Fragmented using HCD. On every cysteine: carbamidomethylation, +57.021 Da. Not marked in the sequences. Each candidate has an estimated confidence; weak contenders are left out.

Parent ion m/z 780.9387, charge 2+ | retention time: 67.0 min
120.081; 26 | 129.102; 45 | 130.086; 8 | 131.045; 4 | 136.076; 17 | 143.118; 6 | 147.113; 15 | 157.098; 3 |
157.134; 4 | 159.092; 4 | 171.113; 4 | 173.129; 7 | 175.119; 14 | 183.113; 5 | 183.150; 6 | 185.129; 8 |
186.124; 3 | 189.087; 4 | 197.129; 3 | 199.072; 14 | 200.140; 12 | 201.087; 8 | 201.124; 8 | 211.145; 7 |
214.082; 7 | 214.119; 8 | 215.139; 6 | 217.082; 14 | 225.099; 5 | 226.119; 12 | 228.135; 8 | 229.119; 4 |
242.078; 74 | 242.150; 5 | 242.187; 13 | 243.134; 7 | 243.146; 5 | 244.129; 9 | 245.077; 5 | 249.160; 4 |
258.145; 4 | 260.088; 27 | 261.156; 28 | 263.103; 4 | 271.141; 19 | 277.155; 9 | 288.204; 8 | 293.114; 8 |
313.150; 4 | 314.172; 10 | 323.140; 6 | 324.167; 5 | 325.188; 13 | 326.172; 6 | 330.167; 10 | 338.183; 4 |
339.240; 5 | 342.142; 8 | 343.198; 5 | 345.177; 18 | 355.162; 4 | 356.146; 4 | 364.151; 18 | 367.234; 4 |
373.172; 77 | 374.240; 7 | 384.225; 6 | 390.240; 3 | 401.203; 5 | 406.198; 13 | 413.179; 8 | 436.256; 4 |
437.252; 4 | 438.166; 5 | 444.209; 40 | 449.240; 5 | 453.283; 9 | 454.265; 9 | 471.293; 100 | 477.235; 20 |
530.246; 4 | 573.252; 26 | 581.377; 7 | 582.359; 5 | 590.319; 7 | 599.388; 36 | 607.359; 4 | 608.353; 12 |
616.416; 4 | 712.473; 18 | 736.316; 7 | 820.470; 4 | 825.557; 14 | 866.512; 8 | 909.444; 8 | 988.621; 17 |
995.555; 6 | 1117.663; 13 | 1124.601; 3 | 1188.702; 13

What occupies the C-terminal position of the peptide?
That is lysine (K).

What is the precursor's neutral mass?
Taking the proton mass 1.00728 off the m/z and then multiplying by 2 gives 1559.863 Da.

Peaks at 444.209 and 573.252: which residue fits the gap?
A difference of 129.043 is observed; it matches glutamate (E), residue mass 129.043.

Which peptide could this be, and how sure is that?
[Carbamyl]-SELAEYLIKPLNK
Confidence in the match: very high

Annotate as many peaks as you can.
129.102	y1-18
130.086	y1-17
131.045	b1
136.076	Y immonium
147.113	y1
157.134	int. LA-28
183.150	int. PL-28
185.129	int. LA
200.140	int. LN-28
201.087	int. AE
211.145	int. PL
215.139	int. EL-28
228.135	int. LN
242.078	b2-18
242.187	int. IK
243.134	int. EL
243.146	y2-18
244.129	y2-17
249.160	int. YL-28
260.088	b2
261.156	y2
277.155	int. YL
293.114	int. EY
314.172	int. ELA
325.188	int. PLN
339.240	int. IKP
345.177	a3
355.162	b3-18
364.151	int. AEY
373.172	b3
374.240	y3
390.240	int. YLI
406.198	int. EYL
444.209	b4
453.283	y4-18
454.265	y4-17
471.293	y4
477.235	int. LAEY
573.252	b5
582.359	y5-17
599.388	y5
712.473	y6
736.316	b6
825.557	y7
988.621	y8
1117.663	y9
1188.702	y10

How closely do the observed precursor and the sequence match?
That is an error of +4.4 ppm, since the calculated m/z is 780.9352.